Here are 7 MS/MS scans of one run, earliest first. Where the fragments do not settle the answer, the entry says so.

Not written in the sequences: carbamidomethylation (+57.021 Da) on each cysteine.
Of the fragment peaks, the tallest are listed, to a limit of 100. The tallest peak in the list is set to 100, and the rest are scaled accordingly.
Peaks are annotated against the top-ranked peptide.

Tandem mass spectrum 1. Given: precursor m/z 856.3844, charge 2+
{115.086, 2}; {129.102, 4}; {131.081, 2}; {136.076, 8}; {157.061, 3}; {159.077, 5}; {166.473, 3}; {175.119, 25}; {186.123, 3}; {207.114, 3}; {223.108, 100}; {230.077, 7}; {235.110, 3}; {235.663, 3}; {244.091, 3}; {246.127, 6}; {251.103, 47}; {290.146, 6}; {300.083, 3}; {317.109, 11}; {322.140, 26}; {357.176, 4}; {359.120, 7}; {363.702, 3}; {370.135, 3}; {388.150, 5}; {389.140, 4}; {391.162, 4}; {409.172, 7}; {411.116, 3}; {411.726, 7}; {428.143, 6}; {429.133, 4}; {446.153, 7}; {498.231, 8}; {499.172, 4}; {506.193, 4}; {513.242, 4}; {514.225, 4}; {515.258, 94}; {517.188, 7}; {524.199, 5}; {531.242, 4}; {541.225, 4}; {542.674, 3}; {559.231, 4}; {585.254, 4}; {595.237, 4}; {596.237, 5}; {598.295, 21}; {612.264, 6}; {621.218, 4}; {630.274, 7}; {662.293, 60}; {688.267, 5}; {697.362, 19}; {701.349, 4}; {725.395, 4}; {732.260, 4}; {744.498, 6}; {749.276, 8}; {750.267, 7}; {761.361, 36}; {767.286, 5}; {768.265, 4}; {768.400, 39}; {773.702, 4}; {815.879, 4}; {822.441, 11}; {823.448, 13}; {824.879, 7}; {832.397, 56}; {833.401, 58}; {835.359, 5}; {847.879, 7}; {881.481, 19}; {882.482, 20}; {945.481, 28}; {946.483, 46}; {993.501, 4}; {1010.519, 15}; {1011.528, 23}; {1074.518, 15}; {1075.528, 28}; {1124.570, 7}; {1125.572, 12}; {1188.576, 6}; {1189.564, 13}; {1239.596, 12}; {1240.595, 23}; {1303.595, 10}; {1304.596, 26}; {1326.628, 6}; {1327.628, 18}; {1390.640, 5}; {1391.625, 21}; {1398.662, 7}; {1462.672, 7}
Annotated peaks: y1+ +R at 175.119, y2+ +D at 290.146, y4+ +PQ at 515.258, y5+ +M(ox) at 662.293, y6+ +V at 761.361, y7+ +A at 832.397, y8+ +L at 945.481, y9+ +E at 1074.518, y10+ +N at 1188.576, y11+ +N(deam) at 1303.595, y12+ +S at 1390.640, b2+ +SY at 251.103, b3+ +A at 322.140, b4+ +S at 409.172, b5+ +N(deam) at 524.199, b7+ +NE at 767.286, y4-NH3+ at 498.231, y5-CH4SO+ at 598.295, y6-CH4SO+ at 697.362, y7-CH4SO+ at 768.400, y8-CH4SO+ at 881.481, y10-CH4SO+ at 1124.570, y11-CH4SO+ at 1239.596, y12-CH4SO+ at 1326.628, b4-H2O+ at 391.162, b5-H2O+ at 506.193, b6-NH3+ at 621.218, b7-H2O+ at 749.276, a2+ at 223.108, int AS-CO at 131.081, int AS at 159.077, int YA-CO at 207.114, int N(deam)N at 230.077, int YA at 235.110, int NE at 244.091, int SN(deam)N at 317.109, int NEL at 357.176, int N(deam)NE at 359.120, int SN(deam)NE at 446.153, immonium Y at 136.076, y7+ isotope at 833.401, y8-CH4SO+ isotope at 882.482
Possible sequences:
* SYASN(deam)NELAVM(ox)PQDR (0.90)
* SYASNN(deam)ELAVM(ox)PQDR (0.05)
Mods: deamidation on N5 and oxidation on M11; Calculated monoisotopic mass: 1710.7519 Da; Precursor mass error: +1.4 ppm; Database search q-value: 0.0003; Organism: Pisum sativum; Stretches of unproven order: S1-Y2, P12-Q13

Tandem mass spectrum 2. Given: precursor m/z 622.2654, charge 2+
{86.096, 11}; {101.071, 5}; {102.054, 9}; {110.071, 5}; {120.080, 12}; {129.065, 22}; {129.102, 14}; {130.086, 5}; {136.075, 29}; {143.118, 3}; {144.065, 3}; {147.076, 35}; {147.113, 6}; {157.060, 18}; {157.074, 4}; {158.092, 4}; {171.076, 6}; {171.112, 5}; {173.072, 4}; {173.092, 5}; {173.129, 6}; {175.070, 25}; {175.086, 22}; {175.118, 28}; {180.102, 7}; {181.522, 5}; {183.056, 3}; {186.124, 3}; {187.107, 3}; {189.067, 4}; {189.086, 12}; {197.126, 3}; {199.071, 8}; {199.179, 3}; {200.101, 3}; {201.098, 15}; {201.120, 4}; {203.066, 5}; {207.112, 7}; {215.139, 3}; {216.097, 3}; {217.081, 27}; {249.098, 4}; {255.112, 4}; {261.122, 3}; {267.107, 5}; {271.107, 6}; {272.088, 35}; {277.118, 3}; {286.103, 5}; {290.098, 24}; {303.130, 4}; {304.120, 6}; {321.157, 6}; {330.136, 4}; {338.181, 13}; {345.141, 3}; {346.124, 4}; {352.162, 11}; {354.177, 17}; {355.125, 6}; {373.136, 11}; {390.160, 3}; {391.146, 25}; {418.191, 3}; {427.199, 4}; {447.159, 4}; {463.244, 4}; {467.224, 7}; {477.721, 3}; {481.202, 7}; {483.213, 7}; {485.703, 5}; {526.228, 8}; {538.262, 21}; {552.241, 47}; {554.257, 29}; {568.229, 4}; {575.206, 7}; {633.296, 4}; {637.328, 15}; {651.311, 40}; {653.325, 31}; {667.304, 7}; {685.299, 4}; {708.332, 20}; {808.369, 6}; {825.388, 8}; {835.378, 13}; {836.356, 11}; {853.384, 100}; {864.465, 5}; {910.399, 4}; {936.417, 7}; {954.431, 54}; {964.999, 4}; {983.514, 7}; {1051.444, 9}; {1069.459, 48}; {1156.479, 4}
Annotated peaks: y1+ +R at 175.118, y2+ +Y at 338.181, y3+ +E at 467.224, y4+ +A at 538.262, y5+ +E at 667.304, y6+ +W at 853.384, y6++ at 427.199, y7+ +T at 954.431, y7++ at 477.721, y8+ +D at 1069.459, y9+ +S at 1156.479, b2+ +SS at 175.070, b3+ +D at 290.098, b4+ +T at 391.146, y1-NH3+ at 158.092, y2-NH3+ at 321.157, y6-H2O+ at 835.378, y6-NH3+ at 836.356, y6-H2O++ at 418.191, y7-H2O+ at 936.417, y8-H2O+ at 1051.444, y8-H2O++ at 526.228, b2-H2O+ at 157.060, b3-H2O+ at 272.088, b4-H2O+ at 373.136, a2+ at 147.076, int DT-CO at 189.086, int DT-H2O at 199.071, int SD at 203.066, int DT at 217.081, immonium E at 102.054, immonium Y at 136.075
Possible sequences:
* SSDTWEAEYR (0.75)

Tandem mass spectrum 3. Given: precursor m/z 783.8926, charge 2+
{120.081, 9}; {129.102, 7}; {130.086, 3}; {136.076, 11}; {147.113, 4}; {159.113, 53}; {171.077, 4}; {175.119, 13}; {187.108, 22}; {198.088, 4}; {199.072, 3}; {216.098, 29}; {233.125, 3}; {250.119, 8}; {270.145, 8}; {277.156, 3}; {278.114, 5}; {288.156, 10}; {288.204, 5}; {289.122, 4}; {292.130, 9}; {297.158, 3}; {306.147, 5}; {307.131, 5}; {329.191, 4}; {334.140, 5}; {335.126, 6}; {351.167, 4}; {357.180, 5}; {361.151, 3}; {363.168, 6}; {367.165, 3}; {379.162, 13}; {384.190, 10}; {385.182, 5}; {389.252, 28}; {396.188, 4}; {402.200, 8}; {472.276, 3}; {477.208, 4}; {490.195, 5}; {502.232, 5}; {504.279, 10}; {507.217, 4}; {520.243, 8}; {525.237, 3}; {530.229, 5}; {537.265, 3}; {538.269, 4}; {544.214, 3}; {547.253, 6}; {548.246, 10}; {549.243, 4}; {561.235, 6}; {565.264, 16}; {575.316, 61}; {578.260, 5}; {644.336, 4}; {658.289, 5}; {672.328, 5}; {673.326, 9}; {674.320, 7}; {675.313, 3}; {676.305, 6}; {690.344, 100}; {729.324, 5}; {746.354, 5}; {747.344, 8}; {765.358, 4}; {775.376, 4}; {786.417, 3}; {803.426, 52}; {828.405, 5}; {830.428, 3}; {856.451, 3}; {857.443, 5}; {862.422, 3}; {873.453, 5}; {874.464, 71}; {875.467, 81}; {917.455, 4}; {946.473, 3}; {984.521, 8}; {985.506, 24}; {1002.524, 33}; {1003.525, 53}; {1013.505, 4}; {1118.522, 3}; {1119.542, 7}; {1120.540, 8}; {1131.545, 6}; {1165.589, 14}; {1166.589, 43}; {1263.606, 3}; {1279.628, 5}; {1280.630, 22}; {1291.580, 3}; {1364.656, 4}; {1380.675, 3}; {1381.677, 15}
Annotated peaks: y1+ +R at 175.119, y2+ +L at 288.204, y3+ +T at 389.252, y4+ +D at 504.279, y5+ +A at 575.316, y6+ +N(deam) at 690.344, y7+ +I at 803.426, y8+ +A at 874.464, y9+ +Q at 1002.524, y10+ +Y at 1165.589, y11+ +N at 1279.628, y12+ +T at 1380.675, b2+ +SV at 187.108, b3+ +T at 288.156, b4+ +N at 402.200, b5+ +Y at 565.264, y6-H2O+ at 672.328, y8-H2O+ at 856.451, y8-NH3+ at 857.443, y9-H2O+ at 984.521, y9-NH3+ at 985.506, b3-H2O+ at 270.145, b4-H2O+ at 384.190, b5-H2O+ at 547.253, b6-H2O+ at 675.313, b7-H2O+ at 746.354, a2+ at 159.113, a5+ at 537.265, p-NH3++ at 775.376, int TN-H2O at 198.088, int TN at 216.098, int NY-CO at 250.119, int NY at 278.114, int YQ at 292.130, int TNY-H2O at 361.151, int YQA at 363.168, int TNY at 379.162, int NYQA at 477.208, int TNYQ at 507.217, immonium Y at 136.076
Possible sequences:
* SVTNYQAIN(deam)ADTLR (0.99)
Mods: deamidation on N9; Calculated monoisotopic mass: 1565.7686 Da; Precursor mass error: +1.3 ppm; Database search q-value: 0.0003; Organism: Pisum sativum; Stretches of unproven order: S1-V2

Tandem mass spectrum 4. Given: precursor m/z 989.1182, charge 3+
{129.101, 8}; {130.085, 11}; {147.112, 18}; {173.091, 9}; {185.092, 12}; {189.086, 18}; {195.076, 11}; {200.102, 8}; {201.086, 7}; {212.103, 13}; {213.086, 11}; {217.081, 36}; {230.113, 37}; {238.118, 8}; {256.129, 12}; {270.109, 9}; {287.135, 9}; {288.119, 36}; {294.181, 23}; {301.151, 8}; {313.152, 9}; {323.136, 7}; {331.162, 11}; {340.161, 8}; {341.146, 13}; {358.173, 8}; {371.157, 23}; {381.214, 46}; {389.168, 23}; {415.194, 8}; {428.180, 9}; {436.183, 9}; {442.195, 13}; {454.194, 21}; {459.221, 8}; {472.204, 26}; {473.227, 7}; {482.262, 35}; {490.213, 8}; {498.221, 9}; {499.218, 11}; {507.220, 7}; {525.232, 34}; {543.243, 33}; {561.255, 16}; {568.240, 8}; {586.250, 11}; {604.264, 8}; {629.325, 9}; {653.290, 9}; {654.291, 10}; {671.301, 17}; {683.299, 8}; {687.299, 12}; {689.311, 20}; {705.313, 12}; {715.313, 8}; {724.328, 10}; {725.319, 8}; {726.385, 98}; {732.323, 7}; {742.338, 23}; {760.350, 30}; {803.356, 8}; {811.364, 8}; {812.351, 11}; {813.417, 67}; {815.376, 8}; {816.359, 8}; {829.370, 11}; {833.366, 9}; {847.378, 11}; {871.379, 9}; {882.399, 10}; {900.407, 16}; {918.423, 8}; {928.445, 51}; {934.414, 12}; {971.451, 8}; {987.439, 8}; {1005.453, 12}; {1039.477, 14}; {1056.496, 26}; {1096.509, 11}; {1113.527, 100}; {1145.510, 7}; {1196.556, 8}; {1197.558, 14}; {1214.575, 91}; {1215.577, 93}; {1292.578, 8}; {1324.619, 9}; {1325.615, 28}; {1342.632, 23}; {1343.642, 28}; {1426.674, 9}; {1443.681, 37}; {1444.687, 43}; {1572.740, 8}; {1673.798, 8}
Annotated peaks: y1+ +K at 147.112, y2+ +F at 294.181, y3+ +S at 381.214, y4+ +T at 482.262, y5+ +F at 629.325, y6+ +P at 726.385, y7+ +S at 813.417, y8+ +D at 928.445, y9+ +Q at 1056.496, y10+ +G at 1113.527, y11+ +T at 1214.575, y12+ +Q at 1342.632, y13+ +T at 1443.681, b2+ +SE at 217.081, b3+ +A at 288.119, b4+ +T at 389.168, b5+ +T at 490.213, b6+ +A at 561.255, b7+ +Q at 689.311, b8+ +A at 760.350, b9+ +S at 847.378, b10+ +A at 918.423, b11+ +S at 1005.453, b14+ +SAE at 1292.578, y1-H2O+ at 129.101, y1-NH3+ at 130.085, y9-NH3+ at 1039.477, y10-NH3+ at 1096.509, y11-H2O+ at 1196.556, y11-NH3+ at 1197.558, y12-H2O+ at 1324.619, y12-NH3+ at 1325.615, y13-NH3+ at 1426.674, y18-H2O++ at 971.451, b3-H2O+ at 270.109, b4-H2O+ at 371.157, b5-H2O+ at 472.204, b6-H2O+ at 543.243, b7-H2O+ at 671.301, b8-H2O+ at 742.338, b9-H2O+ at 829.370, b10-H2O+ at 900.407, b11-H2O+ at 987.439, b13-H2O+ at 1145.510, a2+ at 189.086, int AT at 173.091, int SP at 185.092, int AQ at 200.102, int EA at 201.086, int TQ-H2O at 212.103, int TQ at 230.113, int QAS at 287.135, int TAQ at 301.151, int TQT-H2O at 313.152, int TQT at 331.162, int QTQ-H2O at 340.161, int QTQ at 358.173, int QTGQ at 415.194, int QDSP at 428.180, int TQTQ at 459.221, y11+ isotope at 1215.577, y12+ isotope at 1343.642, y13+ isotope at 1444.687
Possible sequences:
* SEATTAQASASSAETQTQTGQDSPFTSFK isolated at M+1 (0.99)
Mods: none; Calculated monoisotopic mass: 2963.3268 Da; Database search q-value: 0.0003; Organism: Pisum sativum; Stretches of unproven order: S1-E2, S12-E14, T15-Q16

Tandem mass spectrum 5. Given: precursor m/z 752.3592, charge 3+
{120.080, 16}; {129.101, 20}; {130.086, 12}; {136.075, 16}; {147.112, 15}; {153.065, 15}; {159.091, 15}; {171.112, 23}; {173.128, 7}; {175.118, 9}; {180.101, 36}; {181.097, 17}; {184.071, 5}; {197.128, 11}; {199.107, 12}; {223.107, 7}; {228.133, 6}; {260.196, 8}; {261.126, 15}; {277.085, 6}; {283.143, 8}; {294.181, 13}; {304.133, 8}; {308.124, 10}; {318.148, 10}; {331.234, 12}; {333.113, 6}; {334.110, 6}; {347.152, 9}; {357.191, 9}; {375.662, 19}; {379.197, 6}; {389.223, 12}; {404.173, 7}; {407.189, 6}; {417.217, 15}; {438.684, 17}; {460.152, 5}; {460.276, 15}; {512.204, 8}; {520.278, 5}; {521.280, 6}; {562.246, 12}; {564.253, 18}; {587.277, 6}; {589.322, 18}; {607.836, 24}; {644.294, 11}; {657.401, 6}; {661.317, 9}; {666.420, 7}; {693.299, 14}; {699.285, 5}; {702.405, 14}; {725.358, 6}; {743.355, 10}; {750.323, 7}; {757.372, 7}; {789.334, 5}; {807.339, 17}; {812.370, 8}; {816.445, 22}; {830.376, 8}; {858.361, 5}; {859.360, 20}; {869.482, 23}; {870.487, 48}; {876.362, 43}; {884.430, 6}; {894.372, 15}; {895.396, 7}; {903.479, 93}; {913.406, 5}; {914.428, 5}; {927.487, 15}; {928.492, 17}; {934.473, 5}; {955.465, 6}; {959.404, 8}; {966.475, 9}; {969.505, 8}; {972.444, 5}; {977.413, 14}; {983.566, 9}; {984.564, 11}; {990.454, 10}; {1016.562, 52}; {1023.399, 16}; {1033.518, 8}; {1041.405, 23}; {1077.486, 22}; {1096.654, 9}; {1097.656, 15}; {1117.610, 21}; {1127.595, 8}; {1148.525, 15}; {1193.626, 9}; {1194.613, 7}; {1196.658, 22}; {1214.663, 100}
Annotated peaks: y1+ +K at 147.112, y2+ +L at 260.196, y3+ +A at 331.234, y4+ +E at 460.276, y5+ +E at 589.322, y6+ +L at 702.405, y7+ +N at 816.445, y8+ +S at 903.479, y9+ +L at 1016.562, y10+ +T at 1117.610, y11+ +P at 1214.663, y11++ at 607.836, b5+ at 564.253, b6+ +E at 693.299, b7+ +G at 750.323, b8+ +G at 807.339, b9+ +S at 894.372, b10+ +M(ox) at 1041.405, y1-H2O+ at 129.101, y1-NH3+ at 130.086, y11-H2O+ at 1196.658, b8-H2O+ at 789.334, b9-H2O+ at 876.362, b10-CH4SO+ at 977.413, b10-H2O+ at 1023.399, int PT-CO at 171.112, int PT-H2O at 181.097, int PT at 199.107, int NL at 228.133
Possible sequences:
* LMGVM(diox)EGGSM(ox)PTLSNLEEALK (0.60)
* LM(diox)GVMEGGSM(ox)PTLSNLEEALK (0.25)

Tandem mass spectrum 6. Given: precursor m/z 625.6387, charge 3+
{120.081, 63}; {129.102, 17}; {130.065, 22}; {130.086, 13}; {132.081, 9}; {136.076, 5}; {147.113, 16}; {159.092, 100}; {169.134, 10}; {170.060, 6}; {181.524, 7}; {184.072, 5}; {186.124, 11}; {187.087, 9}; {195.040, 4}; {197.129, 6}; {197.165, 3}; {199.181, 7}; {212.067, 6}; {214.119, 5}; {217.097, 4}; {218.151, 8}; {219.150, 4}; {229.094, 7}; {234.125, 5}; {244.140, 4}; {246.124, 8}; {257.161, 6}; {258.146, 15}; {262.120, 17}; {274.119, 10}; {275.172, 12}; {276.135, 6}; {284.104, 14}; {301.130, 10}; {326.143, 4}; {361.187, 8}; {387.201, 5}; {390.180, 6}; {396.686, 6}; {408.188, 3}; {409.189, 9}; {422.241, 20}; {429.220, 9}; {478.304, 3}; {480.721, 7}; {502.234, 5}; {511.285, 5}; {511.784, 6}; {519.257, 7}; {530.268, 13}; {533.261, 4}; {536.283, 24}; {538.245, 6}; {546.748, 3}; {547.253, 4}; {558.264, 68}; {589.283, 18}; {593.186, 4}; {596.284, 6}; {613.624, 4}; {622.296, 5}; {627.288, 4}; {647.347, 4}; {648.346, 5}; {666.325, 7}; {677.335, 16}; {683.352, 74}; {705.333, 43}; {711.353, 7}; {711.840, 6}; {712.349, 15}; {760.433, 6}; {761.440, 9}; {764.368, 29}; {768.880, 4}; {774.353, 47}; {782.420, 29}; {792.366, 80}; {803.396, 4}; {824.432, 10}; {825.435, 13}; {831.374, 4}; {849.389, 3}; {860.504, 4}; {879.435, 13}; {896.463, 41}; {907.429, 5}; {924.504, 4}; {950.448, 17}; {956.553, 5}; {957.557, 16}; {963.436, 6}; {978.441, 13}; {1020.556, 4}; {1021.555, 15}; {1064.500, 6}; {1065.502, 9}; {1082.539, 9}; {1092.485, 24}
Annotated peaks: y1+ +K at 147.113, y2+ +Q at 275.172, y3+ +F at 422.241, y4+ +N at 536.283, y5+ +F at 683.352, y6+ +V at 782.420, y7+ +N at 896.463, y8+ +W at 1082.539, b2+ +SR at 244.140, b5+ +GGA at 429.220, b6+ +E at 558.264, b7+ +F at 705.333, b8+ +S at 792.366, b8++ at 396.686, b9+ +W at 978.441, b10+ +N at 1092.485, b10++ at 546.748, b11++ +V at 596.284, y1-H2O+ at 129.102, y1-NH3+ at 130.086, y2-H2O+ at 257.161, y2-NH3+ at 258.146, y4-NH3+ at 519.257, y5-NH3+ at 666.325, y7-NH3+ at 879.435, y8-NH3++ at 533.261, b8-H2O+ at 774.353, b9-H2O++ at 480.721, a6+ at 530.268, a7+ at 677.335, a8+ at 764.368, a9+ at 950.448, a10+ at 1064.500, int NV-CO at 186.124, int NV at 214.119, int FN-CO at 234.125, int SW-CO at 246.124, int FN at 262.120, int SW at 274.119, int FQ at 276.135, int WN at 301.130, int NVF at 361.187, int NFQ at 390.180, int FNF at 409.189, immonium F at 120.081, immonium W at 159.092, b10++ isotope at 547.253, a10+ isotope at 1065.502
Possible sequences:
* SRGGAEFSWNVFNFQK isolated at M+1 (0.99)
Mods: none; Calculated monoisotopic mass: 1872.8907 Da; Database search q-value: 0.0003; Organism: Pisum sativum; Stretches of unproven order: S1-R2, G3-A5

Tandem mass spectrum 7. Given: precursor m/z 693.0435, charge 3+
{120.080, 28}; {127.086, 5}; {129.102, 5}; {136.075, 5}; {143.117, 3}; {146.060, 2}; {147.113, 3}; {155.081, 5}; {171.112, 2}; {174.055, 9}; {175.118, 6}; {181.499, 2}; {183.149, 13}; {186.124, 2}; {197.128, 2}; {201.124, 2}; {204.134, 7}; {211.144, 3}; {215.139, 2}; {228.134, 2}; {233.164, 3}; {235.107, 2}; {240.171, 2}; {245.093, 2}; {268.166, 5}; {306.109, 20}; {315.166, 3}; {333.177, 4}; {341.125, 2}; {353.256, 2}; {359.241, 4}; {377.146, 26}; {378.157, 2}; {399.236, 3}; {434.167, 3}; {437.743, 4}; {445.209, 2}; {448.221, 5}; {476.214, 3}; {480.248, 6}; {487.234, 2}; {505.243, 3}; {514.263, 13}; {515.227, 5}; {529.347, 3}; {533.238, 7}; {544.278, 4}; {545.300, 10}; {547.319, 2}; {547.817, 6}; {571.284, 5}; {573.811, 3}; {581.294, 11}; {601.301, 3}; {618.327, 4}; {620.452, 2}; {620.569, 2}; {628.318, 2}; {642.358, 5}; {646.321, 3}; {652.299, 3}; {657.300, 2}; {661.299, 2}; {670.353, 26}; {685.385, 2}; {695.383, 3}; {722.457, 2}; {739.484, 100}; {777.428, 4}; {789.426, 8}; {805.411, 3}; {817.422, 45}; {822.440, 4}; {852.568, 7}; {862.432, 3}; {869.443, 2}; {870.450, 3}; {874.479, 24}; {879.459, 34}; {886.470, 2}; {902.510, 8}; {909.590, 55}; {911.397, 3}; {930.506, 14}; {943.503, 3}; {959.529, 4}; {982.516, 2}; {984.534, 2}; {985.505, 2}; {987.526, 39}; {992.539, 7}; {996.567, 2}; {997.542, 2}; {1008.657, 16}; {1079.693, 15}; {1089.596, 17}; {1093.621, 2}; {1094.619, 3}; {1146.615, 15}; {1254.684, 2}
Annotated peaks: y1+ +K at 147.113, y2+ +G at 204.134, y3+ +E at 333.177, y4+ +F at 480.248, y5+ +T at 581.294, y7+ +QL at 822.440, y8+ +G at 879.459, y9+ +I at 992.539, y10+ +P at 1089.596, y10++ at 545.300, y11+ +G at 1146.615, y11++ at 573.811, b3+ +RIE at 399.236, b4+ +N(deam) at 514.263, b5+ +G at 571.284, b6+ +V at 670.353, b7+ +F at 817.422, b8+ +L at 930.506, b9+ +G at 987.526, b12+ +PIG at 1254.684, y1-H2O+ at 129.102, y2-H2O+ at 186.124, y3-H2O+ at 315.166, y7-NH3+ at 805.411, y8-NH3+ at 862.432, b2-NH3++ at 127.086, a6+ at 642.358, a7+ at 789.426, a8+ at 902.510, a9+ at 959.529, int LGP at 268.166, immonium F at 120.080
Possible sequences:
* RIEN(deam)GVFLGPIGQLTFEGK isolated at M+1 (0.90)
Mods: deamidation on N4; Calculated monoisotopic mass: 2075.1051 Da; Organism: Pisum sativum; Stretches of unproven order: R1-E3, Q13-L14

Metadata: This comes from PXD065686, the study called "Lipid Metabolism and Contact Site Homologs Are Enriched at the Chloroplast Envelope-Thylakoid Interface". The sample analysed here came from Lathyrus oleraceus. Sample details: material: chloroplast membrane fraction; extract: sucrose gradient membrane fraction, in-gel tryptic digest. The protein sample was treated with trypsin for digestion. Data acquired on Orbitrap Eclipse.